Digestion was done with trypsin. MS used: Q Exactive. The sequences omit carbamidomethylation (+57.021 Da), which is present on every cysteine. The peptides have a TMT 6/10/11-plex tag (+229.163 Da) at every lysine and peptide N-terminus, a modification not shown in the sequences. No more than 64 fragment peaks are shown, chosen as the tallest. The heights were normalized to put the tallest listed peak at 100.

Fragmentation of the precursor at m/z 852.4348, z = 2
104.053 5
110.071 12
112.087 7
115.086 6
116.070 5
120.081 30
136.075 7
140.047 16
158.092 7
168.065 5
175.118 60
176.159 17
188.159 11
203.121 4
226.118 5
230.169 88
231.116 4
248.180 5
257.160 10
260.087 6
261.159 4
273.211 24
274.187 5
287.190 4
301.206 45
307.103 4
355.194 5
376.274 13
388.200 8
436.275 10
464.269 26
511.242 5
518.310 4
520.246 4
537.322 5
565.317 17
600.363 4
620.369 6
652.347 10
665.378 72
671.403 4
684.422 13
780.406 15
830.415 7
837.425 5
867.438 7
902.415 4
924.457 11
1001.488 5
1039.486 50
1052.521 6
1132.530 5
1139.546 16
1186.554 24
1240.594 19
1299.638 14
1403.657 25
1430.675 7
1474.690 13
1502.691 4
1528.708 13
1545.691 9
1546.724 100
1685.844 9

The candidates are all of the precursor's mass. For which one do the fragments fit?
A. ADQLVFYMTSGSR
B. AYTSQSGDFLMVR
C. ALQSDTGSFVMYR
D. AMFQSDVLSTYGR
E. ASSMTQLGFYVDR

Answer: B (AYTSQSGDFLMVR). Matched fragment ions of the b and y series: 3 for A, 20 for B, 3 for C, 3 for D and 3 for E.

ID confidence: 99%
Fragment annotation:
M immonium	104.053
R-NH3 immonium	112.087
F immonium	120.081
Y immonium	136.075
y1-NH3	158.092
y1	175.118
int. MV-CO	203.121
tag ion	230.169
int. MV	231.116
y2-NH3	257.160
int. SGD	260.087
int. FL	261.159
a1	273.211
y2	274.187
b1	301.206
y3-NH3	388.200
a2	436.275
b2	464.269
y4	518.310
a3	537.322
b3	565.317
b4	652.347
y5	665.378
b5	780.406
y7	837.425
b6	867.438
b7	924.457
b8	1039.486
y9	1052.521
y10	1139.546
b9	1186.554
y11	1240.594
b10	1299.638
y12	1403.657
b11	1430.675